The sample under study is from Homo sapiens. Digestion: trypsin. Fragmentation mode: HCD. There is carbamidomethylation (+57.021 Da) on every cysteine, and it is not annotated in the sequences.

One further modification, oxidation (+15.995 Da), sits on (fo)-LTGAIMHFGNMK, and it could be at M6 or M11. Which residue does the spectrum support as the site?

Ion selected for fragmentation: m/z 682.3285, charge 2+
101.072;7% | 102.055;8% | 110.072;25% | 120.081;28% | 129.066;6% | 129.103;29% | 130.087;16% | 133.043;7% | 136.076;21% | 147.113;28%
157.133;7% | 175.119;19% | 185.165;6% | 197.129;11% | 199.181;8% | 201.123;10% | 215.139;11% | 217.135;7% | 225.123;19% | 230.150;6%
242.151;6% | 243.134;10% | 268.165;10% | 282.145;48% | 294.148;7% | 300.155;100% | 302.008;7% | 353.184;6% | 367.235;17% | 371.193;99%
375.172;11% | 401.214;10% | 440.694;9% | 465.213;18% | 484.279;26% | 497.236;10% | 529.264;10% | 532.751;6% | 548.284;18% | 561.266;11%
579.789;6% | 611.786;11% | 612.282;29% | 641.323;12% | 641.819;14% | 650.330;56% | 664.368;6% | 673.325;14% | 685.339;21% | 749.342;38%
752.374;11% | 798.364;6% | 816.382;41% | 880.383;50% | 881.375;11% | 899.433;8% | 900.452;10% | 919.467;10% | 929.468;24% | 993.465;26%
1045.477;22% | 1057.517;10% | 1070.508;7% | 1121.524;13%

M11 carries the modification: (fo)-LTGAIMHFGNM(ox)K. The ions y4 at 465.213, y5 at 612.282 and y6 at 749.342 fit M11 and not M6.

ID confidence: fairly confident, 90%
Explained peaks: y1 147.113, y2 294.148, y4 465.213, y5 612.282, y6 749.342, y6^2+ 375.172, y7 880.383, y7^2+ 440.694, y8 993.465, y8^2+ 497.236, y9^2+ 532.751, y10 1121.524, y10^2+ 561.266, y11^2+ 611.786, b2 243.134, b3 300.155, b4 371.193, b5 484.279, b7 752.374, b10 1070.508, y1-H2O 129.103, y1-NH3 130.087, y2-CH4SO 230.150, y4-CH4SO 401.214, y5-CH4SO 548.284, y6-CH4SO 685.339, y7-CH4SO 816.382, y8-CH4SO 929.468, y10-CH4SO^2+ 529.264, y11-CH4SO^2+ 579.789, b2-H2O 225.123, b3-H2O 282.145, b4-H2O 353.184, a2 215.139, parent-CH4SO^2+ 650.330, parent-H2O^2+ 673.325, internal-GA-CO 101.072, internal-GA 129.066, internal-GAI 242.151, imm H 110.072, imm F 120.081